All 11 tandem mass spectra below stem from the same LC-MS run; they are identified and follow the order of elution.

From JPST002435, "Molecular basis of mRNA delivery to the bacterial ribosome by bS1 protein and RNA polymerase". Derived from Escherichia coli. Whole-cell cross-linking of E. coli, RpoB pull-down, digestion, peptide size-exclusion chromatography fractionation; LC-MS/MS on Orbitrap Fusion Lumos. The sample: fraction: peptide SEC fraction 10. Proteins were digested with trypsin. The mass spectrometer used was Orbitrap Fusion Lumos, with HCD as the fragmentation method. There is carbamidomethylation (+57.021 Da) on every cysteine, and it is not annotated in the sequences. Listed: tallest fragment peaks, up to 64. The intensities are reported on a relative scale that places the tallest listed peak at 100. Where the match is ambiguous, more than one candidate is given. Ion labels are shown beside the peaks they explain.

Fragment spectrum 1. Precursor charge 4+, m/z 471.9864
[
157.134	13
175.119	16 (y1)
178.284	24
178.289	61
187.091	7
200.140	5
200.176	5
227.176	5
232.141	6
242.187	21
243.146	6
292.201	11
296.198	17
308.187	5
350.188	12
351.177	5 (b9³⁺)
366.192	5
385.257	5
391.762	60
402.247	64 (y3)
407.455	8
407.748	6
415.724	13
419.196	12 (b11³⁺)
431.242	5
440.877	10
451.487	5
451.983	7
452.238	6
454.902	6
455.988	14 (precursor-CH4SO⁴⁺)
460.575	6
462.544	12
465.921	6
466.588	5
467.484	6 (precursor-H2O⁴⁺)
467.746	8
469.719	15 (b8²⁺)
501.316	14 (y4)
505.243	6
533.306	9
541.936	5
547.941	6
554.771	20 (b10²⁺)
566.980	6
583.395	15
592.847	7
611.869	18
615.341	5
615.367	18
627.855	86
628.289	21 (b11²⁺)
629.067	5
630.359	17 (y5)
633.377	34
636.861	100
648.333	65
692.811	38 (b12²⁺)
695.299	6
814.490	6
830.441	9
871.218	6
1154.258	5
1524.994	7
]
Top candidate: GREMAHQQIGM[+15.9949]EVLNR
Certainty: strong, 90%
Runners-up: -
Matched intensity: 23%; From protein: Translation initiation factor IF-3 (infC, P0A709); Taxon: Escherichia coli; Measured neutral mass: 1883.916 Da; Stretches of unproven order: G1-Q8, L14-N15

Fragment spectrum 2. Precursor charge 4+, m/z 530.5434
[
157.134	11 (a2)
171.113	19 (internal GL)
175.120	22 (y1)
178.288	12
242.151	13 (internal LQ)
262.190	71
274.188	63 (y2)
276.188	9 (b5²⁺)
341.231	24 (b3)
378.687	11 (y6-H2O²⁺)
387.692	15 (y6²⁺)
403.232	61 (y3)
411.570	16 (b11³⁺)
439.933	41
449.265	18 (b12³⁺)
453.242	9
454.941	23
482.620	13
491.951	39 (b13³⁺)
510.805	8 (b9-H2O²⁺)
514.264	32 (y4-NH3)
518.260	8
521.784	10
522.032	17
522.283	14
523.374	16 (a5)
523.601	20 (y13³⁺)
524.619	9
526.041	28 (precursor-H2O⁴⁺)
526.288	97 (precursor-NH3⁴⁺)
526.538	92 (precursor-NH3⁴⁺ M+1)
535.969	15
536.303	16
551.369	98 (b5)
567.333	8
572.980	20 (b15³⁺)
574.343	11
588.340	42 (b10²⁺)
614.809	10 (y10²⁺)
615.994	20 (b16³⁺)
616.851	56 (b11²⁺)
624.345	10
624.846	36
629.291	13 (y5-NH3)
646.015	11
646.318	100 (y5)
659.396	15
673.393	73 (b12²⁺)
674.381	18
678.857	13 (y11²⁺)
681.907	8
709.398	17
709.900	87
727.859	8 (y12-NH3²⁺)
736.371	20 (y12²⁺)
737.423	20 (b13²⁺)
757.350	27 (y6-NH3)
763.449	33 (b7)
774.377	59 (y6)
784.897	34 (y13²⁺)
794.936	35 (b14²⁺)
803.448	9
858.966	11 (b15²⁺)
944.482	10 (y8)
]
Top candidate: ALRPLPDKFHGLQDQEVR
Certainty: very strong, 99%
Runners-up: -
Matched intensity: 73%; From protein: Lysine--tRNA ligase, heat inducible (lysU, P0A8N6); Taxon: Escherichia coli; Measured neutral mass: 2118.144 Da; Stretches of unproven order: A1-R3, P4-L5, F9-H10

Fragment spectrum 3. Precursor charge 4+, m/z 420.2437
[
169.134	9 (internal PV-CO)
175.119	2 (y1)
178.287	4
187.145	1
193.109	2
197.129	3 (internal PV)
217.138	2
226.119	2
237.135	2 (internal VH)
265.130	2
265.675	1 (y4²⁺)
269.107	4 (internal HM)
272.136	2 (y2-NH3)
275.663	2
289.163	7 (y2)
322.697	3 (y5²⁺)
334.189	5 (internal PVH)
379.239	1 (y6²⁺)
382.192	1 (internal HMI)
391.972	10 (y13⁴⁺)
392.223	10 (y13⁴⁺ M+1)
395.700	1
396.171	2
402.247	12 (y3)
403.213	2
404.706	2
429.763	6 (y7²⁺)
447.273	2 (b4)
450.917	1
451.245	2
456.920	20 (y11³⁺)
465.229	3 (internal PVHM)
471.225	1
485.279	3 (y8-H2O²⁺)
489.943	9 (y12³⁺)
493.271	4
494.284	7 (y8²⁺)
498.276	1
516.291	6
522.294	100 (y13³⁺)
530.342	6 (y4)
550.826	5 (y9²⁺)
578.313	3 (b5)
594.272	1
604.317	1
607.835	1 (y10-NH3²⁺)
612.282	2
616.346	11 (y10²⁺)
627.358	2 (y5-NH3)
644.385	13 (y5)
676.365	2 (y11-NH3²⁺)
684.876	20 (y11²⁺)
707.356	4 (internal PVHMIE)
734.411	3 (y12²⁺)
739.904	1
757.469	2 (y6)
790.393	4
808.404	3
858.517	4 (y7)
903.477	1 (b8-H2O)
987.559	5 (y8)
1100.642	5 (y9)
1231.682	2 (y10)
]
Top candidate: IPVHMIETINKLNR
Certainty: very strong, 99%
Runners-up: -
Matched intensity: 86%; From protein: RNA polymerase sigma factor RpoD (rpoD, P00579); Taxon: Escherichia coli; Measured neutral mass: 1676.946 Da; Stretches of unproven order: none

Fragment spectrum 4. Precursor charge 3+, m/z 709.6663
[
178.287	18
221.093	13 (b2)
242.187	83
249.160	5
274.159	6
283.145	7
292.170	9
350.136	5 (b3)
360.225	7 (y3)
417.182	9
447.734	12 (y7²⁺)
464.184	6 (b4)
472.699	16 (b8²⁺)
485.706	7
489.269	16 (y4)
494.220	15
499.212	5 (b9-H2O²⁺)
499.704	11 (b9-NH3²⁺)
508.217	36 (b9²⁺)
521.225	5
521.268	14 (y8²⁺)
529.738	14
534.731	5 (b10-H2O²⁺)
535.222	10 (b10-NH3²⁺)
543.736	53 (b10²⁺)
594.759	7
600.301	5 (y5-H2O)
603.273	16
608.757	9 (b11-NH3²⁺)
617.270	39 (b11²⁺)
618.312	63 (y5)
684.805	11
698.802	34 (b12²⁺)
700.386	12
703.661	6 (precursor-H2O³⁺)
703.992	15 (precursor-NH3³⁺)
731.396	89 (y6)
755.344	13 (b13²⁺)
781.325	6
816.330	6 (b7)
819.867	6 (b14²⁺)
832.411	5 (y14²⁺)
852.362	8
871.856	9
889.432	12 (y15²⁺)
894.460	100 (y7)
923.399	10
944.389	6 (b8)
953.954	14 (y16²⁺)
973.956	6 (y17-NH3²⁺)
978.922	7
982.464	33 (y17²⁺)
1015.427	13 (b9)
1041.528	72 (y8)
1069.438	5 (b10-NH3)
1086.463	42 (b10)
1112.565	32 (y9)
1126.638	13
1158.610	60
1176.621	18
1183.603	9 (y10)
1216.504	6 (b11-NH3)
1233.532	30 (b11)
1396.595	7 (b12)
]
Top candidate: YGENSHQQAAFYIEENVK
Certainty: very strong, 99%
Runners-up: -
Matched intensity: 72%; From protein: Bifunctional purine biosynthesis protein PurH (purH, Q8X611); Taxon: Escherichia coli; Measured neutral mass: 2125.977 Da; Stretches of unproven order: S5-Q7, N16-K18

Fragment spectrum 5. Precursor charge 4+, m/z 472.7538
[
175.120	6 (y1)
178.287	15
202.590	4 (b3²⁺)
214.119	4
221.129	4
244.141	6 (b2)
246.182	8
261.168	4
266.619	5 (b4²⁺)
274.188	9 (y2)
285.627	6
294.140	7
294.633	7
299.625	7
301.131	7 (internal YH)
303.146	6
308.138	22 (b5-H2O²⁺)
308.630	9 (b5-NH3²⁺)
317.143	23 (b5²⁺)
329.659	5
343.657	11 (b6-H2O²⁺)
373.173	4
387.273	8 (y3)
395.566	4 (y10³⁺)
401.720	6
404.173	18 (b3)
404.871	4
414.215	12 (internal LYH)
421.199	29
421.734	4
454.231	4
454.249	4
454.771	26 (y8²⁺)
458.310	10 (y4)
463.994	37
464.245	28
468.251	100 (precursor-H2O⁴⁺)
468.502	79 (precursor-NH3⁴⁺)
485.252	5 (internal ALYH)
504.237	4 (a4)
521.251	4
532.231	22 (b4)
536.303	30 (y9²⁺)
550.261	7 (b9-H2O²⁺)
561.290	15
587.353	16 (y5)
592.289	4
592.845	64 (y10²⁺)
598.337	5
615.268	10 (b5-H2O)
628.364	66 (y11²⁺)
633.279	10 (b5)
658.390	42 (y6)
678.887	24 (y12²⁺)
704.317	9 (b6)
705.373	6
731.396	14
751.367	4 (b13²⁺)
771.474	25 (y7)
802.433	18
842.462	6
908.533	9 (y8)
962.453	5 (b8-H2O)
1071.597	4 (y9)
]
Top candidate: RSCQTALYHIAEALVR
Certainty: very strong, 99%
Runners-up: -
Matched intensity: 73%; From protein: Isoleucine--tRNA ligase (ileS, Q8XA49); Taxon: Escherichia coli; Measured neutral mass: 1886.986 Da; Stretches of unproven order: R1-S2

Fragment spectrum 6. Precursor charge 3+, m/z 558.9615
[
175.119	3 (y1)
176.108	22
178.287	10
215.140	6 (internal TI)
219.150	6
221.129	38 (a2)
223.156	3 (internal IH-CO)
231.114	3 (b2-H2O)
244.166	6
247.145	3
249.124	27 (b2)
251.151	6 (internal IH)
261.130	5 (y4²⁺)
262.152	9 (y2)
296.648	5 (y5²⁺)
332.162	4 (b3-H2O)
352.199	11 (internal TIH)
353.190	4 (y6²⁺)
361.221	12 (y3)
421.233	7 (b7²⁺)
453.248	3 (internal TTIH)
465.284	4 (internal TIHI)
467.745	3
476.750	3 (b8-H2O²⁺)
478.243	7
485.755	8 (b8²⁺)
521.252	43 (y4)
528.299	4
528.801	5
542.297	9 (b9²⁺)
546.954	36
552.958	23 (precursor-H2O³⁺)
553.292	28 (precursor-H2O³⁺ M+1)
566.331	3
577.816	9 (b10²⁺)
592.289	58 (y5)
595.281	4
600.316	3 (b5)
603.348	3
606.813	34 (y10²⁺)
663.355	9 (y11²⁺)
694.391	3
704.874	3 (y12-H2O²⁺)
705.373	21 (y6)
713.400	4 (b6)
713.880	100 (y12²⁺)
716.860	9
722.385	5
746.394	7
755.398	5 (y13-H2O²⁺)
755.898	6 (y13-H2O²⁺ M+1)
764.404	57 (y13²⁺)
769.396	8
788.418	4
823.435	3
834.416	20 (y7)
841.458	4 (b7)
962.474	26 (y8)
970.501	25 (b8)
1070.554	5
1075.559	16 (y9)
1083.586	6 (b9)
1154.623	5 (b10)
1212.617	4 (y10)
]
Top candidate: FTTIHIQELACVSR
Certainty: very strong, 99%
Runners-up: -
Matched intensity: 81%; From protein: DNA-directed RNA polymerase subunit beta (rpoB, P0A8V4); Taxon: Escherichia coli; Measured neutral mass: 1673.863 Da; Stretches of unproven order: none

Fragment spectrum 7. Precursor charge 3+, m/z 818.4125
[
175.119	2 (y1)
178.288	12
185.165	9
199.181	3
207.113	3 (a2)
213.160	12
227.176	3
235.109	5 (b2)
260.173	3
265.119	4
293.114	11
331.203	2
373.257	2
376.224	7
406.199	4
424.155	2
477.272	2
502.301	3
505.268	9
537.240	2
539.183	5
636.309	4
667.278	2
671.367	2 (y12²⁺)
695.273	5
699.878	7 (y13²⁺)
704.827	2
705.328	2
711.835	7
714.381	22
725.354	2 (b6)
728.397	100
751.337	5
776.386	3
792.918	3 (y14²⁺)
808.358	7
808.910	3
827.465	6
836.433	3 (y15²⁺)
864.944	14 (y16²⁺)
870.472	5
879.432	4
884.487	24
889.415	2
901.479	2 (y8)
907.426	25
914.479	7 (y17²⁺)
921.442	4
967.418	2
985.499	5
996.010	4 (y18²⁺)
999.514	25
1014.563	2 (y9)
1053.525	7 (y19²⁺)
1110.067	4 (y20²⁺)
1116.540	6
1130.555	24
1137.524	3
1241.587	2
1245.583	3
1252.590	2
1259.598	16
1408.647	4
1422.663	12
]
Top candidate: AYIDYVGSWGPMVLGHNHPAIR
Certainty: strong, 90%
Runners-up: -
Matched intensity: 13%; From protein: Glutamate-1-semialdehyde 2,1-aminomutase (hemL, Q8X4V5); Taxon: Escherichia coli; Measured neutral mass: 2452.216 Da; Stretches of unproven order: A1-Y2, P11-V13, G15-I21

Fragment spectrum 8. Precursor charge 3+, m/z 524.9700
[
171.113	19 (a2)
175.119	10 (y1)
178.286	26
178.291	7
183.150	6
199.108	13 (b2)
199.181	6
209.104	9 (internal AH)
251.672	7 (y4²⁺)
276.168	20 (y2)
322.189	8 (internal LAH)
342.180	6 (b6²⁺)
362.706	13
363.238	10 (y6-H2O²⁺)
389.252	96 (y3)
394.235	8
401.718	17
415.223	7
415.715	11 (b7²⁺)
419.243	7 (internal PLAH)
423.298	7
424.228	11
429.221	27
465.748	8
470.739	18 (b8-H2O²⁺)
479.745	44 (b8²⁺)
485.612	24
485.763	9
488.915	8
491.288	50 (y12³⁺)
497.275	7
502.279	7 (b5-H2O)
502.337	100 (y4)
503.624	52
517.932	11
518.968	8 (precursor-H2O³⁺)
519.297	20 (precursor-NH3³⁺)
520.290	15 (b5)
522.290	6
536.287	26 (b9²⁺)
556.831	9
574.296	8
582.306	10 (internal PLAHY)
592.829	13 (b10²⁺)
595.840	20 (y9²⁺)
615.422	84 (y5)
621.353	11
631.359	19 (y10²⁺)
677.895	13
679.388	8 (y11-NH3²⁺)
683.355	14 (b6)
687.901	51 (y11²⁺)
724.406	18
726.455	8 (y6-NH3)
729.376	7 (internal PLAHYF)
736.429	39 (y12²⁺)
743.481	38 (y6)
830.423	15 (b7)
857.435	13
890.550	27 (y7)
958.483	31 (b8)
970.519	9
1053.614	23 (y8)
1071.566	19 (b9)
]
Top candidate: TPLAHYFQLLLTR
Certainty: very strong, 99%
Runners-up: -
Matched intensity: 73%; From protein: Uncharacterized protein YmjA (ymjA, P0ACV8); Taxon: Escherichia coli; Measured neutral mass: 1571.888 Da; Stretches of unproven order: none

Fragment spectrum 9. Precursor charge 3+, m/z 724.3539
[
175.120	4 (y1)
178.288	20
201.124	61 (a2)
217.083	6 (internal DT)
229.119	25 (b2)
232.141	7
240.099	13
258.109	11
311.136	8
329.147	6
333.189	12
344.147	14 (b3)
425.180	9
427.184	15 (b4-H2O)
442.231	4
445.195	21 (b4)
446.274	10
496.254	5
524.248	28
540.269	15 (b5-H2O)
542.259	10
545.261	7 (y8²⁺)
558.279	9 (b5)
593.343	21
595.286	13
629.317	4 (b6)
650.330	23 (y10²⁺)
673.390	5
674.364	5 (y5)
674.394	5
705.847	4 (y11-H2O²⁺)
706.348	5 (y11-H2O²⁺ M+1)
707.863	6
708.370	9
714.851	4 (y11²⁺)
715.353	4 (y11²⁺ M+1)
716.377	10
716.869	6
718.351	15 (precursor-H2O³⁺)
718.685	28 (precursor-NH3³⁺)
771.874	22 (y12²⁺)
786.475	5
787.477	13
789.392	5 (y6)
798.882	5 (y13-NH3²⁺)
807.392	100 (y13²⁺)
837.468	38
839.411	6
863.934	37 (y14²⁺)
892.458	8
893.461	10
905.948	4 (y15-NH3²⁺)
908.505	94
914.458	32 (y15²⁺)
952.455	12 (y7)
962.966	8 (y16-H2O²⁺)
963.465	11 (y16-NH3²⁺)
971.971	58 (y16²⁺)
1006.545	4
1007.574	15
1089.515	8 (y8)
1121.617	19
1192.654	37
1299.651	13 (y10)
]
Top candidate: DLDTIANEPLHYDWEALR
Certainty: very strong, 99%
Runners-up: -
Matched intensity: 55%; From protein: Ribonucleoside-diphosphate reductase 1 subunit alpha (nrdA, P00452); Taxon: Escherichia coli; Measured neutral mass: 2170.040 Da; Stretches of unproven order: D1-L2, P9-L10, W14-L17

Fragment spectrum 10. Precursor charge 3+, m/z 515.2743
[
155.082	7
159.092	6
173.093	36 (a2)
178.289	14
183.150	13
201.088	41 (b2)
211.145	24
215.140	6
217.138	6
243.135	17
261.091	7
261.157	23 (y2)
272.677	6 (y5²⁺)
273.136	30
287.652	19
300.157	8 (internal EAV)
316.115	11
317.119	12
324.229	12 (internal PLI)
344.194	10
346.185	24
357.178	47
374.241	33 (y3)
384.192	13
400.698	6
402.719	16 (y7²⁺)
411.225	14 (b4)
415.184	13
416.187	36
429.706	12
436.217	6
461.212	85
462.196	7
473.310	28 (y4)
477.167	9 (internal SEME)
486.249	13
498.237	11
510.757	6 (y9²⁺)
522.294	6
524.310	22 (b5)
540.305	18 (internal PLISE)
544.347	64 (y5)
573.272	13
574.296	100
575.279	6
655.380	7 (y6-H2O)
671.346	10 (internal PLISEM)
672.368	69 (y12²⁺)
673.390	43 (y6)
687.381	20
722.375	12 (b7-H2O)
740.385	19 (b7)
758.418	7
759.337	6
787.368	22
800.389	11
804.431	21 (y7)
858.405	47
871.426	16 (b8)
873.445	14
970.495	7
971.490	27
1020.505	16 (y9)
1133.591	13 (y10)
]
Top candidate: AEPLISEMEAVINK
Certainty: very strong, 99%
Runners-up: -
Matched intensity: 43%; From protein: Transcriptional regulator SlyA (slyA, P0A8W3); Taxon: Escherichia coli; Measured neutral mass: 1542.801 Da; Stretches of unproven order: A1-E2, P3-L4, S6-E7, N13-K14
Further peaks fit a co-eluting peptide: MLQEAVDALLDNGR/3 at m/z 515.60, with y3 at 346.185, y4 at 461.212, b5 at 573.272, y5 at 574.296, y6 at 687.381, y7 at 758.418, b7 at 787.368, b8 at 858.405, y8 at 873.445, b9 at 971.490

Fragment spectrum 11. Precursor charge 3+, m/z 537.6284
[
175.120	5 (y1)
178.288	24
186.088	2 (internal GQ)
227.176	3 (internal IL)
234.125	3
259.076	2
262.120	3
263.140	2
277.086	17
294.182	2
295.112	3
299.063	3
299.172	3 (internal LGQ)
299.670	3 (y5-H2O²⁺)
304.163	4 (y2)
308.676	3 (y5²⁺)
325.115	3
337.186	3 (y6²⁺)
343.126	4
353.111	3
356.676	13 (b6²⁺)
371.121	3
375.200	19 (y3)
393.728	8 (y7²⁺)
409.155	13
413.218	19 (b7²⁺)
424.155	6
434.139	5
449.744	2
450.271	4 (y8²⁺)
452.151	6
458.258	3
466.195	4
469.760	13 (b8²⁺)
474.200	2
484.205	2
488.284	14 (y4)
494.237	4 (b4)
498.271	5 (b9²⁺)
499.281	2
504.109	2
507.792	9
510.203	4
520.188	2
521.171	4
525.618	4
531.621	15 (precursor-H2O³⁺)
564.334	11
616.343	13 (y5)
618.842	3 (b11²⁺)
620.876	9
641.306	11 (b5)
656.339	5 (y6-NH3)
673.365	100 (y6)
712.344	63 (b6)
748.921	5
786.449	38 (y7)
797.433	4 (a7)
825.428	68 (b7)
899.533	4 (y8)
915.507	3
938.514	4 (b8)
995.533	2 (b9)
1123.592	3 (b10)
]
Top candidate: HQDLFAILGQLAER
Certainty: very strong, 99%
Runners-up: -
Matched intensity: 73%; From protein: Metalloprotease TldD (tldD, P0AGG8); Taxon: Escherichia coli; Measured neutral mass: 1609.863 Da; Stretches of unproven order: H1-L4